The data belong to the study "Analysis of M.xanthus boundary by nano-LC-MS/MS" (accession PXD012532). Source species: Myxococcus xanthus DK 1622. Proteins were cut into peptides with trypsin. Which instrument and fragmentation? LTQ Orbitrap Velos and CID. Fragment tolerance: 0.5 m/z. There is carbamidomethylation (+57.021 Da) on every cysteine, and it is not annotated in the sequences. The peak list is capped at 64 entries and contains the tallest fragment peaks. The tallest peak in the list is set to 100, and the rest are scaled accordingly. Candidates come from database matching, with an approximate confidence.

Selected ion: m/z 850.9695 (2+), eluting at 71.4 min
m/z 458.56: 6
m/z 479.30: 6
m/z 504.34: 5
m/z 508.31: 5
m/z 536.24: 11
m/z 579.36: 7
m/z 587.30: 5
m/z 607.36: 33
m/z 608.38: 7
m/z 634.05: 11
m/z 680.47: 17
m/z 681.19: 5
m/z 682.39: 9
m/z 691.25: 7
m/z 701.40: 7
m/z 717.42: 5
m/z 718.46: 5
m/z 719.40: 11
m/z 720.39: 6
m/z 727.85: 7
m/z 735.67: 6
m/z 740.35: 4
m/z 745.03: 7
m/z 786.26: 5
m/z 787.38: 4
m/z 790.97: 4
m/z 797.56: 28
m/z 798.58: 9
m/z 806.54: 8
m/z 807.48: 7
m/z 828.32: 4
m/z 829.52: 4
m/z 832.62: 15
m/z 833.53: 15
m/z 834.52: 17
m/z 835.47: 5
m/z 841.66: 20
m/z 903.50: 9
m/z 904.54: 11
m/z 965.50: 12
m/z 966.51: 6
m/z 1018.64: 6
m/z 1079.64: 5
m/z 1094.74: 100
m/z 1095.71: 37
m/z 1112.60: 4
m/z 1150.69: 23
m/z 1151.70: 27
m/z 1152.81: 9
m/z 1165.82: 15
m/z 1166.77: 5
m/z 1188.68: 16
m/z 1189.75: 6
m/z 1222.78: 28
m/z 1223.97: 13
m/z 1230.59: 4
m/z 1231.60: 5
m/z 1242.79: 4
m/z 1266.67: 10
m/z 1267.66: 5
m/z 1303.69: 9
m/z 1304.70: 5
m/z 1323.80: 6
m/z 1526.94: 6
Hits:
#1 VIEHGAPAEPLEAVLR | very high
Chemical formula: C76H125N21O23
Theoretical neutral mass: 1699.9257 Da
Mass error: -0.7 ppm
Explained intensity: 49%
Cleavages seen: 8 of 15
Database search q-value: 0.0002
Source protein: WD domain G-beta repeat/PBS lyase HEAT-like repeat protein (MXAN_0142, Q1DFZ8)
Residues: 1617-1632
Stretches of unproven order: V1-I2, P7-E9, P10-L11, E12-L15
Peak identities: 1094.74 y10; 1095.71 y10+i; 607.36 b6; 797.56 y7; 1222.78 y12; 680.47 y13^2; 1165.82 y11; 1223.97 y12+i; 536.24 b5; 904.54 b9; 798.58 y7+i; 579.36 a6; 608.38 b6+i; 745.03 y14^2; 479.30 b4; 1526.94 b15; 1166.77 y11+i; 587.30 y5; 508.31 a5